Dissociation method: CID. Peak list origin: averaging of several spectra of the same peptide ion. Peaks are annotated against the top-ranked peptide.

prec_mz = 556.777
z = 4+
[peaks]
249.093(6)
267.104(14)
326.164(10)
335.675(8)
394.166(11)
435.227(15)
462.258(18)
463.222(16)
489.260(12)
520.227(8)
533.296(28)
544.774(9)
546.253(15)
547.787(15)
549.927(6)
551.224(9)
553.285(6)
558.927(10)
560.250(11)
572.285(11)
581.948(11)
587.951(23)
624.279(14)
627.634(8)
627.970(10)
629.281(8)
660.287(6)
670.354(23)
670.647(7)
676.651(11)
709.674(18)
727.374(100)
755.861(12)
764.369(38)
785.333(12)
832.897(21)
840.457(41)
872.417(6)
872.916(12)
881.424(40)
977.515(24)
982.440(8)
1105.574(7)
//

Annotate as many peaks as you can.
462.258 = y4; 533.296 = y5 +A; 670.354 = y6 +H; 727.374 = y7 +G; 840.457 = y8 +I; 977.515 = y9 +H; 489.260 = y9 2+; 1105.574 = y10 +Q; 553.285 = y10 2+; 764.369 = y15 2+; 832.897 = y16 2+ +H; 881.424 = y17 2+ +P; 587.951 = y17 3+; 676.651 = y19 3+ +EH; 709.674 = y20 3+ +V; 326.164 = b3 +PVE; 463.222 = b4 +H; 982.440 = b10; 560.250 = b11 2+ +H; 624.279 = b12 2+ +Q; 544.774 = y10-NH3 2+; 755.861 = y15-NH3 2+; 872.417 = y17-H2O 2+; 435.227 = a4; 249.093 = internal EH-H2O; 267.104 = internal EH

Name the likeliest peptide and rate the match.
PVEHPHGGGNHQHIGHASTVR - 99%

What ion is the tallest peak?
The peak at m/z 727.374 is assigned to y7, which represents the last 7 residues (GHASTVR), charge 1+.

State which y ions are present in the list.
y4, y5, y6, y7, y8, y9, y10, y15, y16, y17, y19 and y20.